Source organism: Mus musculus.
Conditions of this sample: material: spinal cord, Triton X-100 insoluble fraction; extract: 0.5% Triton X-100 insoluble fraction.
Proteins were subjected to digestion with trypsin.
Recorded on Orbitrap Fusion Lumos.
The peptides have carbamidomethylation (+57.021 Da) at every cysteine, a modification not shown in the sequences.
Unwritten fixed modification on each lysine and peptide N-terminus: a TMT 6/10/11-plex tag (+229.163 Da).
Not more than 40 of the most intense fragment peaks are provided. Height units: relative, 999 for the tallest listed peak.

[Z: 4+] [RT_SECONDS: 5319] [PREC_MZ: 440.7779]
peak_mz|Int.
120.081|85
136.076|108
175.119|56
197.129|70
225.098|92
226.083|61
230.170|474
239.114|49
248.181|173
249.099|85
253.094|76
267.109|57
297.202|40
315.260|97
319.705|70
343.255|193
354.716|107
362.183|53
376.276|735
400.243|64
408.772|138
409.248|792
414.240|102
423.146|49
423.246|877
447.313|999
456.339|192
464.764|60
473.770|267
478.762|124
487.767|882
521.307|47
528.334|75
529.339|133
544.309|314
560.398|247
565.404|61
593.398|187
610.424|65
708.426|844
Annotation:
  447.313 y2
  487.767 b6++
  423.246 b5++
  708.426 b4
  376.276 y1
  230.170 tag ion
  544.309 b7++
  560.398 y3
  343.255 b1
  456.339 b2
  593.398 b3
  478.762 b6-H2O++
  354.716 b4++
  414.240 b5-H2O++
  315.260 a1
  225.098 internal HD-CO
  249.099 internal HE-H2O
  253.094 internal HD
  565.404 a3
  267.109 internal HE
  239.114 internal HE-CO
  297.202 b3++
Best hit: LLHDHELLLAK, 99%
Mods: only the fixed ones
Share of listed intensity explained: 74%
Backbone bonds with an ion: 10 of 10
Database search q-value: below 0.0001
Taxon: Mus musculus
Measured neutral mass: 1759.082 Da
Order not shown by the fragments: none